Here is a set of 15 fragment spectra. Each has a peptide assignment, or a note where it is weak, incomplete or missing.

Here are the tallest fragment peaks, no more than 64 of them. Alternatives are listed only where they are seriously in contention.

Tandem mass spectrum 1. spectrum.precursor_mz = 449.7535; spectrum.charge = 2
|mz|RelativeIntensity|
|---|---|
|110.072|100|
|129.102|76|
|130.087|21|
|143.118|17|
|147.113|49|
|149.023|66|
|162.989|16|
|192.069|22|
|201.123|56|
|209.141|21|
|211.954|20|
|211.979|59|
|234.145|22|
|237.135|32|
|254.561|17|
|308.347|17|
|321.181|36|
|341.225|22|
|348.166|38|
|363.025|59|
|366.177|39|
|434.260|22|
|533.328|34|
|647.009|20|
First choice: EVHVISSK
Confidence: very high
Fragment annotation:
147.11  y1
234.15  y2
321.18  y3
434.26  y4
533.33  y5
366.18  b3
129.10  y1-H2O
130.09  y1-NH3
348.17  b3-H2O
201.12  a2
209.14  VH-CO internal
237.14  VH internal
110.07  Imm-H

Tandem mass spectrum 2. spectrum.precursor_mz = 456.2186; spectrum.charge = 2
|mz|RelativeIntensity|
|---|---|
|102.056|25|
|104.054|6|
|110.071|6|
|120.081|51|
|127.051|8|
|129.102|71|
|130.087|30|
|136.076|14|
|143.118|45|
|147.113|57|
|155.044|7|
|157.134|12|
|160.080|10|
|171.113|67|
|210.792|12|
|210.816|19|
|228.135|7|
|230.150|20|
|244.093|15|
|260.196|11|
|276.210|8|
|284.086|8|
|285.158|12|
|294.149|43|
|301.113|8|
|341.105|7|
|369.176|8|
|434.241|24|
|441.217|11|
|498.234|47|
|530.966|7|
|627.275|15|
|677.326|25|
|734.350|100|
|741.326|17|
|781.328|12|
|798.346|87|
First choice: LGNEGFM[+15.9949]K
Confidence: very high
Fragment annotation:
147.11  y1
294.15  y2
441.22  y3
498.23  y4
627.28  y5
741.33  y6
798.35  y7
171.11  b2
285.16  b3
129.10  y1-H2O
130.09  y1-NH3
230.15  y2-CH4SO
434.24  y4-CH4SO
677.33  y6-CH4SO
734.35  y7-CH4SO
781.33  y7-NH3
143.12  a2
244.09  NE internal
301.11  GNE internal
102.06  Imm-E
104.05  Imm-M
120.08  Imm-F

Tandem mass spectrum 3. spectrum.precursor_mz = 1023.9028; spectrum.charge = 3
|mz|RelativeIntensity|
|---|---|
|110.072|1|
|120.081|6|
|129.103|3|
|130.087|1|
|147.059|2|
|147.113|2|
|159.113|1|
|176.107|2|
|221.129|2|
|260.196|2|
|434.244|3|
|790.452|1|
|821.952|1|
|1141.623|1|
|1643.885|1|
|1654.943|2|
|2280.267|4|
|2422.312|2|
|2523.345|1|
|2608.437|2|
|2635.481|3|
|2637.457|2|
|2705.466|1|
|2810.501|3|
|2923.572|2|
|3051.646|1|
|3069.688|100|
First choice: IRVPLGVVGMIYEARPNVTVDAATLC[+71.0371]LK
Confidence: high
Fragment annotation:
147.11  y1
260.20  y2
434.24  y3
790.45  y7
821.95  y15++
1654.94  b15
2280.27  b21
2422.31  b23
2523.35  b24
2810.50  b26
2923.57  b27
129.10  y1-H2O
130.09  y1-NH3
3069.69  precursor

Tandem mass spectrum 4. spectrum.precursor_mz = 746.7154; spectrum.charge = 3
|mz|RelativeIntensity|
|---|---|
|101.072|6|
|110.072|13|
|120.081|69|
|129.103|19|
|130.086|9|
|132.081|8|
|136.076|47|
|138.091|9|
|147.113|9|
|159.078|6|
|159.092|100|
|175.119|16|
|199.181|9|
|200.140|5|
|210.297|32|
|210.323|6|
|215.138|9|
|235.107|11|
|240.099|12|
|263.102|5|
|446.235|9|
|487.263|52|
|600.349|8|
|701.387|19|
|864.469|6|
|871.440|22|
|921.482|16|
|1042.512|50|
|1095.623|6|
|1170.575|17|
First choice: ERIWGGTALADFGYTIPSQR
Confidence: high
Fragment annotation:
175.12  y1
487.26  y4
600.35  y5
701.39  y6
864.47  y7
921.48  y8
871.44  b8
1170.58  b11
159.08  GT internal
215.14  TI internal
235.11  DF-CO internal
263.10  DF internal
101.07  Imm-Q
120.08  Imm-F
136.08  Imm-Y
159.09  Imm-W

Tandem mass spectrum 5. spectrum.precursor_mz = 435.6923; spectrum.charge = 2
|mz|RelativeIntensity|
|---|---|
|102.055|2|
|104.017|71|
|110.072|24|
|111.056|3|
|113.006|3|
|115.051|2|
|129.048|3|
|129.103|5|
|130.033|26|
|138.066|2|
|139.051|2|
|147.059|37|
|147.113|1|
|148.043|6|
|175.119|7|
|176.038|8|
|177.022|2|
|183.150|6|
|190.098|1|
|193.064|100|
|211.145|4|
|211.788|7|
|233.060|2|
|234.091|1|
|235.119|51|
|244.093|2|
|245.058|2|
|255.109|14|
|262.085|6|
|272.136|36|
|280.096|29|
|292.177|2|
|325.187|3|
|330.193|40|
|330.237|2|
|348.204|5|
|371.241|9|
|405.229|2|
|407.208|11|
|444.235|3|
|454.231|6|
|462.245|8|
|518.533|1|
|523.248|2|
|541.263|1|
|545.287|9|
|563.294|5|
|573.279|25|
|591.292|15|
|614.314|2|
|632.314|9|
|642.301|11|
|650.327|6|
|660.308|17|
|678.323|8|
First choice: HPIGGESC[+71.0371]
Confidence: high
Fragment annotation:
193.06  y1
280.10  y2
235.12  b2
348.20  b3
405.23  b4
462.25  b5
591.29  b6
678.32  b7
262.09  y2-H2O
330.19  b3-H2O
444.24  b5-H2O
573.28  b6-H2O
660.31  b7-H2O
563.29  a6
650.33  a7
115.05  GG internal
183.15  PI-CO internal
211.15  PI internal
244.09  GGE internal
325.19  PIGG internal
454.23  PIGGE internal
541.26  PIGGES internal
102.06  Imm-E
110.07  Imm-H

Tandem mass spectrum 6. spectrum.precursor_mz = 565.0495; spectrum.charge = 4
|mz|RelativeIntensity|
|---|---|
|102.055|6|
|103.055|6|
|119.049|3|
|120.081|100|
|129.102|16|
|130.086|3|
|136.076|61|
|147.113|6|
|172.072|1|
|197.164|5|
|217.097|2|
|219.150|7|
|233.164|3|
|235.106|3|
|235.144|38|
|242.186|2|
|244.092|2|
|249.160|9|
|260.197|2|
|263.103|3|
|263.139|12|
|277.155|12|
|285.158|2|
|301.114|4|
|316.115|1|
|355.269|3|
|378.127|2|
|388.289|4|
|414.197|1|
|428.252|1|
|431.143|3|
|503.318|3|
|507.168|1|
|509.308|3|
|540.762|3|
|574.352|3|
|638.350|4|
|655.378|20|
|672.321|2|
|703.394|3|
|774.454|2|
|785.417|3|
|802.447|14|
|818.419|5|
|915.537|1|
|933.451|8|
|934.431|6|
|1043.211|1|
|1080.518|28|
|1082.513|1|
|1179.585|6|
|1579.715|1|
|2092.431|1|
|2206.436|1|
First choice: KIIGNEFIYVFDDEADKLK
Confidence: very high
Fragment annotation:
147.11  y1
260.20  y2
388.29  y3
503.32  y4
574.35  y5
703.39  y6
818.42  y7
933.45  y8
1080.52  y9
540.76  y9++
1179.59  y10
242.19  b2
355.27  b3
655.38  b6
802.45  b7
915.54  b8
129.10  y1-H2O
130.09  y1-NH3
509.31  b5-NH3
638.35  b6-NH3
785.42  b7-NH3
774.45  a7
172.07  GN internal
235.11  FD-CO internal
235.14  YV-CO internal
244.09  NE internal
249.16  IY-CO internal
263.10  FD internal
263.14  YV internal
277.16  IY internal
301.11  GNE internal
316.12  DEA internal
378.13  FDD internal
414.20  IGNE internal
428.25  ADKL internal
431.14  DDEA internal
507.17  FDDE internal
102.06  Imm-E
120.08  Imm-F
136.08  Imm-Y

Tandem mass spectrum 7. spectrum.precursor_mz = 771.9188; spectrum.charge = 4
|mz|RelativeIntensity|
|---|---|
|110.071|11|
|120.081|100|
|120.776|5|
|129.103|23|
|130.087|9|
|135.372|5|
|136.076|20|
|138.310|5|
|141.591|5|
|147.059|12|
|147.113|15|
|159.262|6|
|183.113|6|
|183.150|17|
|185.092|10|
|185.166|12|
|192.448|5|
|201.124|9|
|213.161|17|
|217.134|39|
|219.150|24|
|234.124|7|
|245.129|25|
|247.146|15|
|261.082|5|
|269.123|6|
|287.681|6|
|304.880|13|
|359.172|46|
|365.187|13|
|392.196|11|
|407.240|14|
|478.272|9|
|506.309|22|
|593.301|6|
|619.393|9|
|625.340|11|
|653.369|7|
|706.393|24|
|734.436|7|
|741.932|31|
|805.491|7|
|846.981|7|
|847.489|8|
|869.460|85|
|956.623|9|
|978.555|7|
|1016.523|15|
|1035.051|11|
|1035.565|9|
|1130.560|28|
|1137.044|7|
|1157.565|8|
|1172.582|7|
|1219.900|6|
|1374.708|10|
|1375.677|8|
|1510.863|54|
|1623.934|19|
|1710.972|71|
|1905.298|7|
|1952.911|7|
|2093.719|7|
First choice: ENRLYRVPAGVVGVISPFNFPFFLSMK
Confidence: high
Fragment annotation:
147.11  y1
365.19  y3
478.27  y4
625.34  y5
869.46  y7
1016.52  y8
1130.56  y9
1374.71  y11
706.39  b13++
1510.86  b14
1623.93  b15
1710.97  b16
1035.05  b19++
129.10  y1-H2O
130.09  y1-NH3
846.98  b16-H2O++
847.49  b16-NH3++
183.11  IS-H2O internal
185.09  SP internal
185.17  VI-CO internal
201.12  IS internal
213.16  VI internal
217.13  PF-CO internal
245.13  PF internal
359.17  PFN internal
392.20  FPF internal
120.08  Imm-F
136.08  Imm-Y

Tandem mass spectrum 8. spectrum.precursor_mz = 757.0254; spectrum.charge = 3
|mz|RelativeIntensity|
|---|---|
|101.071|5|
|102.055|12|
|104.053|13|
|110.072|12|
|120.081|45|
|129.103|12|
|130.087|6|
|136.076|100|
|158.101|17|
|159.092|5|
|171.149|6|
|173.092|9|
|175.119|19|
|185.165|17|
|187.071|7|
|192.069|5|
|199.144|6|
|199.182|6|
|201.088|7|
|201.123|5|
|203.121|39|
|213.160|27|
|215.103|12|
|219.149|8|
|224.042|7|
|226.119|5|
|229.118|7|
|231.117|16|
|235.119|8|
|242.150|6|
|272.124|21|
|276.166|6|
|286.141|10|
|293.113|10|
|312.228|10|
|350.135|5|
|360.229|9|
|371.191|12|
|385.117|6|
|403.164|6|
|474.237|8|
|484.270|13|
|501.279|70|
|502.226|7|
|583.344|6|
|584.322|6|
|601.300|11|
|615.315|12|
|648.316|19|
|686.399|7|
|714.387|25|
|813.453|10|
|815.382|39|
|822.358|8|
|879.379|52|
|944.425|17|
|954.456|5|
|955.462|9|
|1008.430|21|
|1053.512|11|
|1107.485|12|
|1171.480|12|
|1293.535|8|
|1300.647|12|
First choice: MVDGVVLVVDAYEGC[+71.0371]M[+15.9949]PQTR
Confidence: high
Fragment annotation:
175.12  y1
276.17  y2
501.28  y4
648.32  y5
822.36  y6
879.38  y7
1008.43  y8
1171.48  y9
231.12  b2
403.16  b4
502.23  b5
601.30  b6
714.39  b7
813.45  b8
815.38  y7-CH4SO
944.43  y8-CH4SO
1107.49  y9-CH4SO
203.12  a2
474.24  a5
171.15  VV-CO internal
185.17  VL-CO internal
187.07  DA internal
199.14  VV internal
213.16  VL internal
215.10  VD internal
226.12  PQ internal
272.12  VDG internal
286.14  VDA internal
293.11  YE internal
312.23  VVL internal
350.14  DAY internal
371.19  VDGV internal
101.07  Imm-Q
102.06  Imm-E
104.05  Imm-M
136.08  Imm-Y

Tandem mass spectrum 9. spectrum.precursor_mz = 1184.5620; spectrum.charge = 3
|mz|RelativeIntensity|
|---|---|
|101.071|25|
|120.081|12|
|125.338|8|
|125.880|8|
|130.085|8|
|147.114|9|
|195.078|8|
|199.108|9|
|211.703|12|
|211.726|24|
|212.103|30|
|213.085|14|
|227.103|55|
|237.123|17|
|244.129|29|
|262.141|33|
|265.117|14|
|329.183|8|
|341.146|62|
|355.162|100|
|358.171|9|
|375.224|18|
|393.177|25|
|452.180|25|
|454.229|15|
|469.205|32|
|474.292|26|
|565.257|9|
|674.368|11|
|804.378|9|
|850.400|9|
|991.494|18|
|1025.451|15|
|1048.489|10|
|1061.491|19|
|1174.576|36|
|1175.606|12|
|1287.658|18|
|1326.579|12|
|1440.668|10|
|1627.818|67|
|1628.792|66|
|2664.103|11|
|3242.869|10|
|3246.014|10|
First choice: TYQLENTC[+71.0371]FATINPEQPDQLLEEEAEVIDK
Confidence: high
Fragment annotation:
147.11  y1
262.14  y2
375.22  y3
474.29  y4
674.37  y6
1061.49  y9
1174.58  y10
1287.66  y11
1627.82  y14
991.49  y17++
1048.49  y18++
265.12  b2
393.18  b3
850.40  b7
130.09  y1-NH3
244.13  y2-H2O
1326.58  b11-NH3
237.12  a2
329.18  TIN internal
341.15  NPE internal
355.16  PEQ internal
454.23  INPE internal
469.21  NPEQ internal
101.07  Imm-Q
120.08  Imm-F

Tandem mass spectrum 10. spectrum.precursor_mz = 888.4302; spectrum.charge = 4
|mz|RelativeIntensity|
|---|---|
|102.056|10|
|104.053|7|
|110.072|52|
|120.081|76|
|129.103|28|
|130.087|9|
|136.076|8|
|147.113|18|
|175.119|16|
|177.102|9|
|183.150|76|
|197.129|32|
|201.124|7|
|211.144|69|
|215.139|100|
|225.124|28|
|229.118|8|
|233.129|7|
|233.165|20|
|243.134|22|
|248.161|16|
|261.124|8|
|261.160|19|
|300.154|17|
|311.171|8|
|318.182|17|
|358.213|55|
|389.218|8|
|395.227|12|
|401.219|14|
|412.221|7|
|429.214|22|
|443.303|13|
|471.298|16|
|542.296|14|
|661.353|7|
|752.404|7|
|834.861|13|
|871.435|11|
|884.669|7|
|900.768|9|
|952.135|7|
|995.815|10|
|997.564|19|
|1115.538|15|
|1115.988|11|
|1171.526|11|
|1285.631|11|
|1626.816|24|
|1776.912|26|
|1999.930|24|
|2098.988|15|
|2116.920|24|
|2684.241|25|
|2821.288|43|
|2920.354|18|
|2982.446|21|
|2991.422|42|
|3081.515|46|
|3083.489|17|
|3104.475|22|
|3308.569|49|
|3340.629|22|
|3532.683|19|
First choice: ELGFLAVHGFLHLLGYDHMTKEEEEEMFTK
Confidence: high
Fragment annotation:
147.11  y1
248.16  y2
395.23  y3
834.86  y13++
2116.92  y17
2684.24  y22
2821.29  y23
2920.35  y24
2991.42  y25
3104.48  y26
3308.57  y28
243.13  b2
300.15  b3
661.35  b12++
129.10  y1-H2O
130.09  y1-NH3
225.12  b2-H2O
429.21  b4-H2O
542.30  b5-H2O
102.06  a1
215.14  a2
233.17  FL-CO internal
261.16  FL internal
318.18  LGF internal
389.22  GFLA internal
104.05  Imm-M
110.07  Imm-H
120.08  Imm-F
136.08  Imm-Y

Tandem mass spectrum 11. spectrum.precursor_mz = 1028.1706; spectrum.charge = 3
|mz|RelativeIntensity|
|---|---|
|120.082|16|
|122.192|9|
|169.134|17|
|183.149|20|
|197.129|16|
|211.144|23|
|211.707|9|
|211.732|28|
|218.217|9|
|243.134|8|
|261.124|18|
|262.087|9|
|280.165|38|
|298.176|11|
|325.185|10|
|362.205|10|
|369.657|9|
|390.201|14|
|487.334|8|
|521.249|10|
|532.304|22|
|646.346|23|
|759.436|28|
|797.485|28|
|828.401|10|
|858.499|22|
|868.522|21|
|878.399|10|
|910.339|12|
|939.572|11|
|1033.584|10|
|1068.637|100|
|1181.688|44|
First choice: ALM[+15.9949]NLGFDPYFEEEDINPIVLNGLNTK
Confidence: high
Fragment annotation:
362.21  y3
532.30  y5
646.35  y6
759.44  y7
858.50  y8
1068.64  y10
878.40  b8
325.19  INP internal
120.08  Imm-F

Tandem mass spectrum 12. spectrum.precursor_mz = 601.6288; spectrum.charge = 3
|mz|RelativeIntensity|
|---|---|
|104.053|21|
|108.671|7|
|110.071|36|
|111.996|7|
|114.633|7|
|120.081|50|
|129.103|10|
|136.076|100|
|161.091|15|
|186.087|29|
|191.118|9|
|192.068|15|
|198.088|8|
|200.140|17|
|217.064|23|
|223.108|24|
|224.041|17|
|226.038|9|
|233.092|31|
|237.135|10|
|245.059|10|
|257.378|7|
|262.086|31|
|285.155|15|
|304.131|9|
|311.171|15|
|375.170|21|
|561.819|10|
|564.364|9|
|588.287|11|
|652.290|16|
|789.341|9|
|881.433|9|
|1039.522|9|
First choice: M[+15.9949]NIGQVLELHMGM[+15.9949]AAR
Confidence: low
Lower-ranked matches: M[+15.9949]NIGQVLELHM[+15.9949]GMAAR [low]
Fragment annotation (top candidate):
652.29  y6
789.34  y7
262.09  b2
375.17  b3
198.09  b2-CH4SO
245.06  b2-NH3
311.17  b3-CH4SO
285.16  NIG internal
104.05  Imm-M
110.07  Imm-H

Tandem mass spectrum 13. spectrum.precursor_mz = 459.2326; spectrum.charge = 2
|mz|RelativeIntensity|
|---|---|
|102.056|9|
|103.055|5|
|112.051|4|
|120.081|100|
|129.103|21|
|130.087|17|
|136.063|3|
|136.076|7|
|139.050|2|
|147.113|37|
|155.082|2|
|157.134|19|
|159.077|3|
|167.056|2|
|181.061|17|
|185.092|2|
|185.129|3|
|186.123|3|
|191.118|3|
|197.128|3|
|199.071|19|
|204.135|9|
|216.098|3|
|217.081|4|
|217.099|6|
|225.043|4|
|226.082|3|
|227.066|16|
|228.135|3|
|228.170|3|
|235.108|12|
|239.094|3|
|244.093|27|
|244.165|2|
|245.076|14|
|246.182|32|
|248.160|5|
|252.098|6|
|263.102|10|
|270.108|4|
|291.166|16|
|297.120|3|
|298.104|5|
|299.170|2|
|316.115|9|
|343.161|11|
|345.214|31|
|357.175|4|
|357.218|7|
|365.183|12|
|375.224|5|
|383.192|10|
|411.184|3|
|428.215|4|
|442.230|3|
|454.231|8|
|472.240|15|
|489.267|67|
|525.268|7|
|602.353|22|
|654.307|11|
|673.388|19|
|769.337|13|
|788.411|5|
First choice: EDAINEVK
Confidence: very high
Fragment annotation:
147.11  y1
246.18  y2
375.22  y3
489.27  y4
602.35  y5
673.39  y6
788.41  y7
245.08  b2
316.12  b3
129.10  y1-H2O
130.09  y1-NH3
228.17  y2-H2O
357.22  y3-H2O
472.24  y4-NH3
227.07  b2-H2O
298.10  b3-H2O
411.18  b4-H2O
102.06  a1
217.08  a2
299.17  AIN internal
343.16  NEV internal
357.18  INE internal
428.22  AINE internal

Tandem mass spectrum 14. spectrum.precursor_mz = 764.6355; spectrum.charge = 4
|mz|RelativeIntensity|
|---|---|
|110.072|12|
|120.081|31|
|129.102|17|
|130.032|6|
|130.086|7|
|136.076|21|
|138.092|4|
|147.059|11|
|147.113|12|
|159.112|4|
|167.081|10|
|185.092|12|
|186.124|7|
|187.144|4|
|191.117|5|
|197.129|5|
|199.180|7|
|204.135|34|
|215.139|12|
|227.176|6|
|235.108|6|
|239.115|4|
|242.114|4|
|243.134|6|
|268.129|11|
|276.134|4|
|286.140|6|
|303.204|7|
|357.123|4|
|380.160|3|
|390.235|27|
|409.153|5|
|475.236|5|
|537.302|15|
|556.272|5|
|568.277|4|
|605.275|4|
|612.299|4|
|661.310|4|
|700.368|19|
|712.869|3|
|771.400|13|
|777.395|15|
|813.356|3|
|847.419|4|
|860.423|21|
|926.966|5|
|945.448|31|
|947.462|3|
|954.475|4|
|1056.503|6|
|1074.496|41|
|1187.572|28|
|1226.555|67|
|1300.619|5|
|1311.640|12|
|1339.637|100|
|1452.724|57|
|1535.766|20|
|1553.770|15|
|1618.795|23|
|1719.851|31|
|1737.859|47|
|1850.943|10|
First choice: HTVHHEQIEDLLTTTLIEC[+71.0371]AYFSVGK
Confidence: high
Fragment annotation:
147.11  y1
204.14  y2
303.20  y3
390.24  y4
537.30  y5
700.37  y6
771.40  y7
945.45  y8
1074.50  y9
1187.57  y10
239.12  b2
475.24  b4
612.30  b5
556.27  b9++
1226.56  b10
1339.64  b11
1452.72  b12
1553.77  b13
777.40  b13++
129.10  y1-H2O
130.09  y1-NH3
186.12  y2-H2O
605.28  b10-NH3++
661.31  b11-H2O++
1535.77  b13-H2O
1737.86  b15-H2O
1850.94  b16-H2O
1311.64  a11
187.14  LT-CO internal
197.13  LT-H2O internal
199.18  LL-CO internal
215.14  LT internal
227.18  LL internal
235.11  AY internal
243.13  IE internal
409.15  C[+71.0371]AY internal
110.07  Imm-H
120.08  Imm-F
136.08  Imm-Y

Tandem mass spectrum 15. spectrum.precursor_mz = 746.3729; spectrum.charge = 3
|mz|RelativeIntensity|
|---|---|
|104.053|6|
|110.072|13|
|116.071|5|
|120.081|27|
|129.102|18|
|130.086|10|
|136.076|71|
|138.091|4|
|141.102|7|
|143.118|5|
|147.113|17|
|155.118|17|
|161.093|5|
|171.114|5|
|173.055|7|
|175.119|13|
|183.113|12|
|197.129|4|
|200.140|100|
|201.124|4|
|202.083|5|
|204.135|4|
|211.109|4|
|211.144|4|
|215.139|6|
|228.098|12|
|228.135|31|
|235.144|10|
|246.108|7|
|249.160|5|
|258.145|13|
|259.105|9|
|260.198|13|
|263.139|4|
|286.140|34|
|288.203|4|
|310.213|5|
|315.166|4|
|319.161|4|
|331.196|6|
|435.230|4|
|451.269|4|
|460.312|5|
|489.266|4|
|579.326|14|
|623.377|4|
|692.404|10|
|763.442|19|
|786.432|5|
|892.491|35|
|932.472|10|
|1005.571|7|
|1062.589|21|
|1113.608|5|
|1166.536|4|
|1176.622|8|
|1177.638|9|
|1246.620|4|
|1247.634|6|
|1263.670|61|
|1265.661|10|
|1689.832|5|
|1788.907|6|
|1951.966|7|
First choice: DGLYVNGMHHDLVYYSLLK
Confidence: very high
Fragment annotation:
147.11  y1
260.20  y2
460.31  y4
623.38  y5
786.43  y6
1113.61  y9
1689.83  y14
1788.91  y15
1951.97  y16
173.06  b2
286.14  b3
129.10  y1-H2O
130.09  y1-NH3
258.15  a3
104.05  Imm-M
110.07  Imm-H
136.08  Imm-Y

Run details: The material is from Bacillus subtilis subsp. subtilis str. 168. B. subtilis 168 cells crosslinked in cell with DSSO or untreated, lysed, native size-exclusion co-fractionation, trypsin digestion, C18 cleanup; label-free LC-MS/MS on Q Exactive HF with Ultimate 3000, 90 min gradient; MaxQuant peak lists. Protease: trypsin.